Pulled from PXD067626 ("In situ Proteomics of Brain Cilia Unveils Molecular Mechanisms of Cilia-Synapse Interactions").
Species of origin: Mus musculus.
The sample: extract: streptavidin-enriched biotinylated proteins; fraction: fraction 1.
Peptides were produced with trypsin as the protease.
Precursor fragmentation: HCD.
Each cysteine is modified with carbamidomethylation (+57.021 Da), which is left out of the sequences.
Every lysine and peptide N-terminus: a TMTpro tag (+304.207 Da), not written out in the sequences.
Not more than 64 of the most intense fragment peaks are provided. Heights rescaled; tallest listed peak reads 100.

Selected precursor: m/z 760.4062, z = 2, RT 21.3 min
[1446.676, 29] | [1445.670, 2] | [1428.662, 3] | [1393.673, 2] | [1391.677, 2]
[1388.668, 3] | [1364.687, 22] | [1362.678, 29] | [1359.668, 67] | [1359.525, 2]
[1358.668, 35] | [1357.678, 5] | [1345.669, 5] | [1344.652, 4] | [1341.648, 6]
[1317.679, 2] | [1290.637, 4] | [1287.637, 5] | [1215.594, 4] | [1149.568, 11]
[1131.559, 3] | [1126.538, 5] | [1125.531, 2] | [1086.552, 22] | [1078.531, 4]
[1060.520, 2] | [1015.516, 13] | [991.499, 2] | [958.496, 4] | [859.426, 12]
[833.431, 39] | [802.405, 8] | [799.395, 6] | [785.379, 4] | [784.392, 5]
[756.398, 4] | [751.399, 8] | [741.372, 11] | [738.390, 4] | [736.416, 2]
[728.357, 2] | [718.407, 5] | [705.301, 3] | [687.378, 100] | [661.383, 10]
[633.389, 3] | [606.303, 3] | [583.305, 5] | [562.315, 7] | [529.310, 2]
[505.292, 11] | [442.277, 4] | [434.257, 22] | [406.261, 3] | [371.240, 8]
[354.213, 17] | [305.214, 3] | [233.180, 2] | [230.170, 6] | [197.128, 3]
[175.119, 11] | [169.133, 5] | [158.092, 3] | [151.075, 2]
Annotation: 175.119 (y1 +R), 371.240 (y3 +PV), 442.277 (y4 +A), 529.310 (y5 +S), 687.378 (y7 +GT), 802.405 (y8 +N(deam)), 859.426 (y9 +G), 958.496 (y10 +V), 1015.516 (y11 +G), 1086.552 (y12 +A), 434.257 (b1 +E), 505.292 (b2 +A), 562.315 (b3 +G), 661.383 (b4 +V), 718.407 (b5 +G), 833.431 (b6 +N(deam)), 991.499 (b8 +GT), 1078.531 (b9 +S), 1149.568 (b10 +A), 158.092 (y1-17), 354.213 (y3-17), 784.392 (y8-18), 785.379 (y8-17), 1060.520 (b9-18), 1131.559 (b10-18), 406.261 (a1), 633.389 (a4), 751.399 (precursor-18(2+)), 169.133 (int. PV-28), 197.128 (int. PV), 305.214 (cleaved tag)
Best hit: EAGVGN(deam)GTSAPVR - 0.99
Elemental formula: C57[13C]7H107N17[15N]2O23; Theoretical neutral mass: 1518.7963 Da; Mass error: +1.0 ppm; Backbone bonds with an ion: 10 of 12; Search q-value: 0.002; Protein's organism: Mus musculus; Neutral mass: 1518.798 Da; Residues whose order the peaks leave open: G7-T8, P11-V12